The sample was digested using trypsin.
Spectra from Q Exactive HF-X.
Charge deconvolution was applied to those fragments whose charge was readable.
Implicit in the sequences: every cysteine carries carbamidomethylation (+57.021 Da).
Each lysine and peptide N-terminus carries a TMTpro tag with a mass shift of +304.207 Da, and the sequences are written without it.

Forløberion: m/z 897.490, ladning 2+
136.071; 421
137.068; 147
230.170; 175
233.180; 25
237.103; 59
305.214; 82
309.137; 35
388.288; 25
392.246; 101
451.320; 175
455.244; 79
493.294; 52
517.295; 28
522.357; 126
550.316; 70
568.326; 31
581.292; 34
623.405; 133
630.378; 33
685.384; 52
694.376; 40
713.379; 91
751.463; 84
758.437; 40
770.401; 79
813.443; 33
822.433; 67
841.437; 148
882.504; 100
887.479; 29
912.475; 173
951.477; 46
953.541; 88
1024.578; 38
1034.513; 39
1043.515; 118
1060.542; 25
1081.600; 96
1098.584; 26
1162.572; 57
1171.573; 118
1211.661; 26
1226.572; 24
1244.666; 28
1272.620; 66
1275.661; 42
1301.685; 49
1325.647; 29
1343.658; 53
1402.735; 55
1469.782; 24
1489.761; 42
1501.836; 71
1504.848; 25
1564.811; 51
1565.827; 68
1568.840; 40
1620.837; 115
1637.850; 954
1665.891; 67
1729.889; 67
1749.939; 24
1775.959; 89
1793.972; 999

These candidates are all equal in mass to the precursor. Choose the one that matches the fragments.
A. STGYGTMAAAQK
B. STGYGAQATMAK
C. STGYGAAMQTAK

Answer: C (STGYGAAMQTAK).

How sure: confident
Assigned peaks:
305.214  whole tag
392.246  b1
451.320  y1
493.294  b2
522.357  y2
550.316  b3
623.405  y3
685.384  a4
713.379  b4
751.463  y4
770.401  b5
813.443  a6
841.437  b6
882.504  y5
912.475  b7
953.541  y6
1024.578  y7
1043.515  b8
1081.600  y8
1171.573  b9
1244.666  y9
1272.620  b10
1301.685  y10
1325.647  b11-H2O
1343.658  b11
1402.735  y11
1793.972  precursor